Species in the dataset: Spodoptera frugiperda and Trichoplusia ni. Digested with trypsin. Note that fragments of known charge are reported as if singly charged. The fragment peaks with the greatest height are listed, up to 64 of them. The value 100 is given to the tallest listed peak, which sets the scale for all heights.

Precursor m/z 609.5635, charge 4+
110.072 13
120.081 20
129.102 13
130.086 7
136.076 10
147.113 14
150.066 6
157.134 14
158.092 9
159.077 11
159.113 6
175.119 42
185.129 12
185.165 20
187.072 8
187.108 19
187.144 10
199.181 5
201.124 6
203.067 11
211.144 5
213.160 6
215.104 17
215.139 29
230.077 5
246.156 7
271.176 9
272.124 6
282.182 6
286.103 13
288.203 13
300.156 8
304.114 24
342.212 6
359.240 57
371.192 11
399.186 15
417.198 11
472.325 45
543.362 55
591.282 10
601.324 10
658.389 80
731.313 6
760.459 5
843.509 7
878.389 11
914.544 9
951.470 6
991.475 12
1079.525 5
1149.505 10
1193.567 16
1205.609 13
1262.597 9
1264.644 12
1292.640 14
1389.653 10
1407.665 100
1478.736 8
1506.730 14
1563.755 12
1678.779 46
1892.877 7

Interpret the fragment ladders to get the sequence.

Neutral precursor mass: 2434.225 Da, from m/z 609.5635 at charge 4+.

For the y series, read from the C-terminus and start from water plus a proton (19.018):
y1 175.119: +156.101 = R
y2 288.203: +113.084 = L/I
y3 359.240: +71.037 = A
y4 472.325: +113.085 = L/I
y5 543.362: +71.037 = A
y6 658.389: +115.027 = D
From: last y ion; to: whole peptide (MH+); difference: 1776.84 = residues not identified by this step

Take a proton (1.007) as the start and read the b series from the N-terminus:
b2 203.067: +202.060 = possibly A + M, or D + S
b3 304.114: +101.047 = T
b4 417.198: +113.084 = L/I
b? 951.470: +534.272 = residues not identified by this step
b? 1079.525: +128.055 = Q
b? 1193.567: +114.042 = perhaps N, or G + G
b? 1292.640: +99.073 = V
b? 1407.665: +115.025 = D
b? 1506.730: +99.065 = V
b? 1563.755: +57.025 = G
b? 1678.779: +115.024 = D
b? 1892.877: +214.098 = possibly D + V

Joining the ladders at b 1678.779 and y 658.389: 99.07 = V

The steps fix [gap 202.060]TL[gap 534.272]Q[gap 114.042]VDVGDVDALALR, where a mass stands for residues that they leave open. Read L as L or I.

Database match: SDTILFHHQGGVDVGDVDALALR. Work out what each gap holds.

202.060 Da is SD, whose residues add up to 202.059.
534.272 Da is LFHH, whose residues add up to 534.270.
114.042 Da is GG, whose residues add up to 114.043.
Peptide mass: 2434.224 Da (calculated).

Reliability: very high
Peak annotations: b13 at 1407.665; y6 at 658.389; y3 at 359.240; y5 at 543.362; b16 at 1678.779; y4 at 472.325; y1 at 175.119; internal TI at 215.139; b3 at 304.114; imm(F) at 120.081; internal VD-CO at 187.108; internal VD at 215.104; b11 at 1193.567; b4-H2O at 399.186; b12 at 1292.640; b14 at 1506.730; internal AL-CO at 157.134; y2 at 288.203; imm(H) at 110.072; b3-H2O at 286.103; internal AL at 185.129; b15 at 1563.755; a12 at 1264.644; internal DA-CO at 159.077; b4 at 417.198; internal GVDV at 371.192; b2 at 203.067; internal TI-CO at 187.144; b13-H2O at 1389.653; y2-NH3 at 271.176; y1-NH3 at 158.092; a14 at 1478.736; internal DA at 187.072; internal DAL at 300.156; b18 at 1892.877; b8 at 951.470; y3-NH3 at 342.212; internal GVD at 272.124; b9 at 1079.525